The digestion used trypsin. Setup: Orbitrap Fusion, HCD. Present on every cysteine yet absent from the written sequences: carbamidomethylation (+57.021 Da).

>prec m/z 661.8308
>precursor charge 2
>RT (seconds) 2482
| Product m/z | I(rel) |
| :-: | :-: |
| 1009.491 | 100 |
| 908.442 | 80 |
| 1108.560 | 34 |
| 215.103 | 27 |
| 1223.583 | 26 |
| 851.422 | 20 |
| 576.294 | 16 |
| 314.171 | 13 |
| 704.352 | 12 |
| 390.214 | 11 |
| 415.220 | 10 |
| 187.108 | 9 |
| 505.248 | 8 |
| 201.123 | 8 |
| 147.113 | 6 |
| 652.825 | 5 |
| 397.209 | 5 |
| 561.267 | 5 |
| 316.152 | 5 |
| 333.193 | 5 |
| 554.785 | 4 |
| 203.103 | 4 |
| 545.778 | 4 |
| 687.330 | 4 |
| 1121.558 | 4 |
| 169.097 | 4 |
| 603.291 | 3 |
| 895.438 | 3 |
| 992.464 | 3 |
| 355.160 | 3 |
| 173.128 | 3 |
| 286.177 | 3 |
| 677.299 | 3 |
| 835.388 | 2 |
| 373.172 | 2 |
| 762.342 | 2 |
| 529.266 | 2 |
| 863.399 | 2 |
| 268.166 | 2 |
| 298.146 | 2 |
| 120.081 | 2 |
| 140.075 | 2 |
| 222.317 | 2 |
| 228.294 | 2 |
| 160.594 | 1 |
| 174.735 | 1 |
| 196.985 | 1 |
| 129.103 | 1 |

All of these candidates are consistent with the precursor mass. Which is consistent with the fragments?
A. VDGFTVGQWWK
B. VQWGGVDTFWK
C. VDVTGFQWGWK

Select C (VDVTGFQWGWK). Matches (b and y ions) = 7 for A, 3 for B and 15 for C.

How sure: 99%
Ions assigned:
- imm F, 120.081
- y1-H2O, 129.103
- y1, 147.113
- int VT-CO, 173.128
- a2, 187.108
- int VT, 201.123
- b2, 215.103
- a3, 286.177
- b3, 314.171
- int DVT, 316.152
- y2, 333.193
- int DVTG, 373.172
- y3, 390.214
- b4-H2O, 397.209
- b4, 415.220
- y8++, 505.248
- y9-H2O++, 545.778
- y9++, 554.785
- y4, 576.294
- y10-H2O++, 603.291
- precursor-H2O++, 652.825
- y5-NH3, 687.330
- y5, 704.352
- y6, 851.422
- y7, 908.442
- y8-NH3, 992.464
- y8, 1009.491
- y9, 1108.560
- y10, 1223.583